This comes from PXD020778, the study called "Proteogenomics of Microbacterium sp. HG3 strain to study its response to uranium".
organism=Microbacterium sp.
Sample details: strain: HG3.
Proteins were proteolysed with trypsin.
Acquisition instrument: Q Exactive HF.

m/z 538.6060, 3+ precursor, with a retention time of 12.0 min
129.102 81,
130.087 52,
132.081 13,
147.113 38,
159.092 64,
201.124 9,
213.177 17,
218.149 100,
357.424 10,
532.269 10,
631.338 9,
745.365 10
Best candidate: WSDRVTHTVQADAK, 90%
Modifications: none
Formula: C69H108N22O23
Monoisotopic mass: 1612.7958 Da
Bond coverage: 5 of 13
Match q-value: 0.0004
Precursor neutral mass: 1612.796 Da
Order taken from the database: W1-T6, H7-T8, Q10-D12
Peak annotations: 129.102 y1-18; 130.087 y1-17; 147.113 y1; 159.092 immonium W; 201.124 y2-17; 218.149 y2; 532.269 y5; 631.338 y6; 745.365 b6